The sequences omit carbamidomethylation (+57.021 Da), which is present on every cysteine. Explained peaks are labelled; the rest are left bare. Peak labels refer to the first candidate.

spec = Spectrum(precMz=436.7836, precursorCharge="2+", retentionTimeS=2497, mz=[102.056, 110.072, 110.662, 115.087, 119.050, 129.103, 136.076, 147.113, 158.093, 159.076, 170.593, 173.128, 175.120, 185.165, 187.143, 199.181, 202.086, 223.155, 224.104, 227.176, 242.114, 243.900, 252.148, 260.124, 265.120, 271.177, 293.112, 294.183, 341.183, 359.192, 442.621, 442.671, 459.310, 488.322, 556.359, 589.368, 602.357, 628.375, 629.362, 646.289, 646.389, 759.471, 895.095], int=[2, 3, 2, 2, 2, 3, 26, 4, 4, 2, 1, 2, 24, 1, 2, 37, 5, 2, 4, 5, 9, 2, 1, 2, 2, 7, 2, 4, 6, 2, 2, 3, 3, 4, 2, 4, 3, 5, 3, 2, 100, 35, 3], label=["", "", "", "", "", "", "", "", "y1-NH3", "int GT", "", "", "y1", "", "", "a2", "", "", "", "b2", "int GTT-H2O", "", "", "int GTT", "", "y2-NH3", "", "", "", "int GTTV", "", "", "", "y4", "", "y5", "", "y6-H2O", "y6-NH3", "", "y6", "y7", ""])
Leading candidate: ILGTTVLR 99%
Formula: C39H73N11O11
Theoretical neutral mass: 871.5491 Da
Share of listed intensity explained: 72%
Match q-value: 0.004
From protein: Signal peptidase I (HMPREF9195_00107, A0AA87NSA9)
Location: 559-566

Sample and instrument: Sample details: material: cell pellet. enzyme=trypsin. The mass spectrometer used for acquisition was Q Exactive.